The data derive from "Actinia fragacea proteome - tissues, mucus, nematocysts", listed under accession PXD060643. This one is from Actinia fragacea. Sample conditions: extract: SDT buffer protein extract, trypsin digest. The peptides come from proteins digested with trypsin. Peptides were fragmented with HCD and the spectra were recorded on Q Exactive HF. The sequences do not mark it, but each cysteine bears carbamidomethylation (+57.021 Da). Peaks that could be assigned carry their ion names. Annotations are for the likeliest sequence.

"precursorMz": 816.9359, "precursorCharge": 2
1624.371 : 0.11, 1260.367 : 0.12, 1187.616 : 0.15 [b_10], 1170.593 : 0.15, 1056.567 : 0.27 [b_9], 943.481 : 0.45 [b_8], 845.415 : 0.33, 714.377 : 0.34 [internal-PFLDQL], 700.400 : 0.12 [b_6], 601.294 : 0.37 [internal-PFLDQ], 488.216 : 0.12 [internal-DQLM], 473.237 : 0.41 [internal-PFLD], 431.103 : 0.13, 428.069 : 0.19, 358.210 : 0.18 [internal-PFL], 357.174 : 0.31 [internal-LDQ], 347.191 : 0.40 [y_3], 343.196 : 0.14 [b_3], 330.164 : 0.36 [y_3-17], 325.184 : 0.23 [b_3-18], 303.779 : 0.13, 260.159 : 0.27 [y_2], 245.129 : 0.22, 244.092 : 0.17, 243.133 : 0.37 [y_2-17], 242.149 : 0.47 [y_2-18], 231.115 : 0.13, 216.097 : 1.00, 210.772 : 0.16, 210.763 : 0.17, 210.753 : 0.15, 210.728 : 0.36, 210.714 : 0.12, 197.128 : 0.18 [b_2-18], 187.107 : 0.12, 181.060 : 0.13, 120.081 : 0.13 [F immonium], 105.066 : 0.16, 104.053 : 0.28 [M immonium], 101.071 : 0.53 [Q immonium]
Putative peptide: ITQPFLDQLMVSQL [0.99]
Formula: C74H121N17O22S; Theoretical neutral mass: 1631.8593 Da; Precursor mass error: -1.2 ppm; Intensity explained: 60%; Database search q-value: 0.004; Order taken from the database: I1-Q3, P4-L6, D7-Q8, Q13-L14